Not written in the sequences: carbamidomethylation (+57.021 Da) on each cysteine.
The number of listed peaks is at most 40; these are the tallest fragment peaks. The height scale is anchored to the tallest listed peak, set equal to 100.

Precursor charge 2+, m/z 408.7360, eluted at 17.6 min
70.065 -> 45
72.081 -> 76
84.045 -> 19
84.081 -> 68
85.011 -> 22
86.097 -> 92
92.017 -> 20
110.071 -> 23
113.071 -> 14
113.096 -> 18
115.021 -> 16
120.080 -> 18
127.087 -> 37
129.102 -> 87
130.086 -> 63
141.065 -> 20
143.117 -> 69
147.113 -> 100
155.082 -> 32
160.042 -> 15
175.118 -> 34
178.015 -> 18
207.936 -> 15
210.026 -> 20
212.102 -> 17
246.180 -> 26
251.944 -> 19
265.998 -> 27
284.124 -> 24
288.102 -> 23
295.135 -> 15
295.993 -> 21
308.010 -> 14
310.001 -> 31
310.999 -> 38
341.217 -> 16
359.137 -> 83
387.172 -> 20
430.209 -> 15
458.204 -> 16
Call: [Delta:H(2)C(2)]-AGGM[Oxidation]VLVK
Probability: 90%
Theoretical neutral mass: 815.4575 Da | Precursor error: -0.1 ppm | Intensity explained: 56% | Backbone bonds with an ion: 6 of 7 | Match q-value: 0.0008 | From protein: SRC kinase signaling inhibitor 1 (Srcin1, Q9QWI6) | Protein positions: 452-459 | Species: Mus musculus | Order not fixed by the main ion series: A1-G2
What each peak is: {"147.11": "y1", "246.18": "y2", "155.08": "b2", "212.10": "b3", "359.14": "b4", "458.20": "b5", "129.10": "y1-H2O", "130.09": "y1-NH3", "70.07": "a1", "127.09": "a2", "430.21": "a5", "72.08": "Imm-V", "84.08": "Imm-K-NH3", "86.10": "Imm-L/I"}

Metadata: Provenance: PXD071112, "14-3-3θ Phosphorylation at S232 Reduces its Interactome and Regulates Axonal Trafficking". Sample species: Mus musculus. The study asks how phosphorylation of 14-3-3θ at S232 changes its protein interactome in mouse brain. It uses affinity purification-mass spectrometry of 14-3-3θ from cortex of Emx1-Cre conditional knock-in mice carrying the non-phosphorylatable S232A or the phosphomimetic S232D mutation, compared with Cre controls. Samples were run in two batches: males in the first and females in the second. Recorded for this sample: material: cerebral cortex; genotype: 14-3-3θ S232A knock-in; sex: male; time: 3 months of age; extract: anti-14-3-3θ immunoprecipitation. Digestion was done with trypsin. These are HCD spectra acquired on LTQ Orbitrap Velos.